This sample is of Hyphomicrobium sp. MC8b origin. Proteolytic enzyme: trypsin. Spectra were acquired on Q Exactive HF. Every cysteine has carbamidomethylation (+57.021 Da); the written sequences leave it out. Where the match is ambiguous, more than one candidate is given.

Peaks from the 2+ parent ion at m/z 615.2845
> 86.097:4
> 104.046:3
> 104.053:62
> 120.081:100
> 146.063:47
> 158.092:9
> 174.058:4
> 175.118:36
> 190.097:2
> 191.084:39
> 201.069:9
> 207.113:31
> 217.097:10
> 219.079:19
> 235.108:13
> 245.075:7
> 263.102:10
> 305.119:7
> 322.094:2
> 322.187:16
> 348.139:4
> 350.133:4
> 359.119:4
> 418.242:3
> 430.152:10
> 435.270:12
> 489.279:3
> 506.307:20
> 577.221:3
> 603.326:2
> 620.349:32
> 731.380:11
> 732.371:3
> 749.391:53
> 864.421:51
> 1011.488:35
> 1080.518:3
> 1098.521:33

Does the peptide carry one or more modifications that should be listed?
None to report.

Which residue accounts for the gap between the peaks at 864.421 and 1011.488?
The match is phenylalanine (F): gap 147.067, residue mass 147.068.

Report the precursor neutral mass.
By the relation M = (m/z − 1.00728) × 2, M is 1228.554 Da.

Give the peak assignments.
120.081,immonium F
104.053,immonium M
749.391,y6
864.421,y7
191.084,a2
175.118,y1
1011.488,y8
1098.521,y9
620.349,y5
207.113,int. SF-CO
506.307,y4
219.079,b2
322.187,y2
235.108,int. SF
435.270,y3
731.380,y6-H2O
430.152,int. DENA
263.102,int. FD
217.097,int. SF-H2O
158.092,y1-NH3
201.069,b2-H2O
245.075,int. DE
359.119,int. DEN
350.133,int. SFD
86.097,immonium L/I
348.139,b3-H2O
732.371,y6-NH3
418.242,y3-NH3
1080.518,y9-H2O
489.279,y4-NH3
603.326,y5-NH3

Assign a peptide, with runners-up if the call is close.
#1 MSFDENALFR	firm

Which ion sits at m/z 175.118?
m/z: 175.118 | Ion: y1 | Description: the last residue (R), charge 1+

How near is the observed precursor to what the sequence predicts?
Error in ppm: -0.2 (calculated m/z 615.2846).

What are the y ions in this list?
y1, y2, y3, y4, y5, y6, y7, y8 and y9.

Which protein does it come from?
Succinate--CoA ligase [ADP-forming] subunit beta (sucC, A0A1I7NRW1, Hyphomicrobium facile), residues 215 to 224.